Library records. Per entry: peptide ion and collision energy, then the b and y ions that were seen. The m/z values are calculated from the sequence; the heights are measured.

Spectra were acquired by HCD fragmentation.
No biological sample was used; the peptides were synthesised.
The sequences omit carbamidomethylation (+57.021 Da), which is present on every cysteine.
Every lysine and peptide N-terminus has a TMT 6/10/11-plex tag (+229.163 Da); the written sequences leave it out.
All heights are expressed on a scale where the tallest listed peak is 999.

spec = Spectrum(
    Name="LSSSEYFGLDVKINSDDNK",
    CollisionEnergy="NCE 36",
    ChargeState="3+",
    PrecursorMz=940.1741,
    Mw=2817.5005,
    Mz=[343.254, 376.276, 430.286, 490.319, 517.318, 604.350, 605.346, 696.398, 720.373, 733.393, 745.933, 803.446, 807.405, 888.499, 892.995, 896.456, 921.448, 949.537, 962.033, 1006.559, 1034.532, 1043.525, 1100.546, 1107.588, 1108.086, 1165.102, 1195.118, 1213.630, 1222.123, 1238.634, 1328.657, 1391.789, 1427.726],
    int=[571, 428, 285, 999, 143, 214, 500, 214, 143, 571, 999, 143, 214, 143, 428, 428, 571, 143, 71, 143, 428, 357, 214, 143, 285, 214, 71, 143, 71, 214, 642, 71, 71],
    ann=["b1", "y1", "b2", "y2", "b3", "b4", "y3", "y8++", "y4", "b5", "y9++", "y10++", "y5", "y12++", "b12++", "b6", "y6", "b13++", "y13++", "b14++", "y7", "b7", "b8", "b16++", "y15++", "b17++", "y17++", "b9", "b18++", "y18++", "b10", "y8", "b11"]
)

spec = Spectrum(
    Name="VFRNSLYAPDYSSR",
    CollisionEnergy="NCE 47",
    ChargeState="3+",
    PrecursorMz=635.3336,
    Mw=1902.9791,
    Mz=[175.119, 262.151, 316.708, 329.239, 349.183, 362.667, 373.729, 417.245, 473.787, 476.307, 512.246, 555.319, 590.837, 627.273, 632.408, 639.364, 696.877, 724.326, 746.451, 795.363, 833.483, 946.567, 958.427, 1071.510, 1109.630, 1158.543],
    int=[786, 202, 170, 606, 159, 64, 74, 213, 191, 287, 999, 244, 106, 191, 21, 21, 106, 202, 21, 96, 42, 32, 74, 21, 32, 21],
    ann=["y1", "y2", "b3++", "b1", "y3", "y6++", "b4++", "b5++", "b6++", "b2", "y4", "b7++", "b8++", "y5", "b3", "b9++", "b10++", "y6", "b4", "y7", "b5", "b6", "y8", "y9", "b7", "y10"]
)

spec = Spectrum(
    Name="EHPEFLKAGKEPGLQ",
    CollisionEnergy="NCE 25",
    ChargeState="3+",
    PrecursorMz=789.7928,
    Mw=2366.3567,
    Mz=[147.076, 359.213, 414.235, 496.272, 670.392, 693.429, 705.911, 722.367, 734.422, 749.971, 823.506, 869.435, 913.051, 936.553, 957.557, 977.572, 1005.083, 1028.594, 1111.151],
    int=[167, 500, 416, 645, 687, 125, 395, 187, 62, 104, 333, 83, 125, 999, 83, 520, 500, 187, 83],
    ann=["y1", "b1", "y4", "b2", "b7++", "y9++", "b8++", "b4", "b9++", "y10++", "y11++", "b5", "b10++", "y13++", "y7", "b11++", "y14++", "y8", "b14++"]
)

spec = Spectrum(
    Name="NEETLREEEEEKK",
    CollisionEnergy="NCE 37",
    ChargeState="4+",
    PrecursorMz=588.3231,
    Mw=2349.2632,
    Mz=[344.213, 367.270, 376.276, 431.792, 473.256, 486.769, 496.313, 512.287, 549.982, 551.291, 560.834, 583.665, 602.298, 615.812, 625.356, 626.679, 659.006, 669.693, 680.333, 689.877, 703.346, 744.854, 809.376, 816.430],
    int=[160, 360, 619, 360, 420, 280, 440, 50, 90, 160, 669, 999, 769, 320, 519, 450, 70, 110, 290, 859, 589, 200, 200, 230],
    ann=["b1", "y2++", "y1", "y3++", "b2", "b6++", "y4++", "y8+++", "y9+++", "b7++", "y5++", "y10+++", "b3", "b8++", "y6++", "y11+++", "b12+++", "y12+++", "b9++", "y7++", "b4", "b10++", "b11++", "b5"]
)

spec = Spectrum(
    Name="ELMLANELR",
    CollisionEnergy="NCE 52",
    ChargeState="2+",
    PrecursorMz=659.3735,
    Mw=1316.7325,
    Mz=[175.119, 288.203, 359.213, 417.246, 472.297, 531.289, 602.326, 603.337, 715.410, 716.421, 787.459, 846.450, 901.501, 959.534],
    int=[929, 480, 999, 20, 869, 30, 50, 749, 30, 260, 80, 20, 20, 20],
    ann=["y1", "y2", "b1", "y3", "b2", "y4", "y5", "b3", "y6", "b4", "b5", "y7", "b6", "y8"]
)

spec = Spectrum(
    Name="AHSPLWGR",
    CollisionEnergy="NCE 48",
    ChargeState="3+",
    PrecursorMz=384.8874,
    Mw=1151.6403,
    Mz=[175.119, 219.637, 232.140, 263.153, 301.207, 418.220, 438.266, 525.298, 531.304, 628.357],
    int=[380, 190, 180, 50, 999, 250, 220, 40, 130, 40],
    ann=["y1", "b2++", "y2", "b3++", "b1", "y3", "b2", "b3", "y4", "y5"]
)

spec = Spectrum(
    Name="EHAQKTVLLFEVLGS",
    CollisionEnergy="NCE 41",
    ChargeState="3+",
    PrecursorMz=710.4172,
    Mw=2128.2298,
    Mz=[106.050, 163.071, 248.639, 276.155, 284.158, 348.187, 359.213, 496.272, 526.816, 567.309, 577.340, 626.874, 683.416, 695.367, 739.958, 813.493, 877.503, 878.014],
    int=[40, 50, 20, 30, 20, 30, 90, 90, 130, 50, 300, 699, 999, 30, 679, 190, 20, 240],
    ann=["y1", "y2", "b2++", "y3", "b3++", "b4++", "b1", "b2", "b5++", "b3", "b6++", "b7++", "b8++", "b4", "b9++", "b10++", "y8", "b11++"]
)

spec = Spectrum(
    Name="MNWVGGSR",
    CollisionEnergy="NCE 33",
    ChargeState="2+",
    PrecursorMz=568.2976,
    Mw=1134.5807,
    Mz=[175.119, 262.151, 361.211, 376.194, 475.262, 661.342, 760.401, 775.385, 817.423, 874.444, 961.476],
    int=[989, 90, 420, 290, 629, 999, 669, 589, 310, 230, 320],
    ann=["y1", "y2", "b1", "y4", "y5", "y6", "b4", "y7", "b5", "b6", "b7"]
)

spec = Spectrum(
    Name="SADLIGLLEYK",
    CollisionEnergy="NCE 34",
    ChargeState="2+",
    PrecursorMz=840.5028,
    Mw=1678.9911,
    Mz=[317.202, 376.276, 388.239, 503.266, 539.339, 616.350, 668.382, 729.434, 781.466, 786.456, 894.550, 899.540, 951.571, 1012.624, 1064.655, 1141.667, 1177.739, 1292.766, 1304.730, 1363.803],
    int=[170, 330, 140, 999, 420, 410, 220, 380, 210, 200, 60, 190, 370, 90, 110, 120, 160, 30, 30, 30],
    ann=["b1", "y1", "b2", "b3", "y2", "b4", "y3", "b5", "y4", "b6", "y5", "b7", "y6", "b8", "y7", "b9", "y8", "y9", "b10", "y10"]
)

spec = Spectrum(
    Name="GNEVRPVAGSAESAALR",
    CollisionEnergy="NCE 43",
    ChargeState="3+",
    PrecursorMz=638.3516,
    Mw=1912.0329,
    Mz=[175.119, 287.192, 288.203, 359.240, 393.227, 401.235, 430.277, 441.753, 491.288, 517.309, 526.806, 530.277, 555.317, 564.804, 598.833, 629.346, 634.351, 642.855, 692.389, 698.873, 717.389, 742.389, 777.907, 785.447, 804.421, 813.426, 813.932, 861.442, 869.968, 932.480, 1031.548, 1128.601, 1554.807],
    int=[999, 80, 80, 60, 190, 260, 70, 10, 30, 290, 20, 799, 50, 10, 140, 200, 200, 20, 160, 300, 60, 300, 150, 20, 60, 70, 70, 170, 50, 230, 60, 340, 10],
    ann=["y1", "b1", "y2", "y3", "b5++", "b2", "y4", "b6++", "b7++", "y5", "b8++", "b3", "b9++", "y12++", "b10++", "b4", "b11++", "y13++", "y14++", "b12++", "y7", "b13++", "b14++", "b5", "y8", "b15++", "y16++", "y9", "b16++", "y10", "y11", "y12", "b14"]
)

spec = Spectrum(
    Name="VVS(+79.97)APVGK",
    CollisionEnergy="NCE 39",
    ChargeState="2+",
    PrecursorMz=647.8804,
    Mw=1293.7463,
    Mz=[315.213, 329.239, 376.276, 428.307, 433.297, 532.366, 629.418, 700.456],
    int=[40, 999, 310, 390, 490, 80, 799, 220],
    ann=["y4++", "b1", "y1", "b2", "y2", "y3", "y4", "y5"]
)